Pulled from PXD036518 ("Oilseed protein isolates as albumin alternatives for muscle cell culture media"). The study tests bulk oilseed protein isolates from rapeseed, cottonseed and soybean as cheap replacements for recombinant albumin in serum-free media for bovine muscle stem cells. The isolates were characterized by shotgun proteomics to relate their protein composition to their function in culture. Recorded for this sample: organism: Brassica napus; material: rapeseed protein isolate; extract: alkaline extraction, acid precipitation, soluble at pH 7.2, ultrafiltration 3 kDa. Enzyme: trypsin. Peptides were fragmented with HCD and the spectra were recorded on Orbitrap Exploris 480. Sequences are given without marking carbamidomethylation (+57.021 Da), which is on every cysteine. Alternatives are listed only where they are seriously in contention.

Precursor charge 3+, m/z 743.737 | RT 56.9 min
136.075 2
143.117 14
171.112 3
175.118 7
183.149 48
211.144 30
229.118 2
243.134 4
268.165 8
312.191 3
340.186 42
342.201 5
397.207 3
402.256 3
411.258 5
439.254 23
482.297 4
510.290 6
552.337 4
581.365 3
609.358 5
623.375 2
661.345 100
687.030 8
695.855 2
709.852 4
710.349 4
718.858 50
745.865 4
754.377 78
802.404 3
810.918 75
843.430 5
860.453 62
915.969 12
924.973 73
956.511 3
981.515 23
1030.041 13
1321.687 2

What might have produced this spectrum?
GLPLEVIAN[Deamidated]GYQISLEEARR, almost certain

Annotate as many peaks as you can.
  136.075 Imm-Y
  143.117 a2+
  171.112 b2+
  175.118 y1+
  183.149 int(LP-CO)
  211.144 int(LP)
  229.118 int(EV)
  243.134 int(LE)
  268.165 b3+
  340.186 int(PLE)
  342.201 int(LEV)
  402.256 y3+
  439.254 int(PLEV)
  482.297 a5+
  510.290 b5+
  552.337 int(PLEVI)
  581.365 a6+
  609.358 b6+
  623.375 int(PLEVIA)
  661.345 y11++
  687.030 y18+++
  709.852 y12-H2O++
  710.349 y12-NH3++
  718.858 y12++
  745.865 y13-NH3++
  754.377 y13++
  802.404 y14-NH3++
  810.918 y14++
  843.430 y7-NH3+
  860.453 y7+
  915.969 y16-H2O++
  924.973 y16++
  956.511 y8-NH3+
  981.515 y17++
  1030.041 y18++
  1321.687 y11+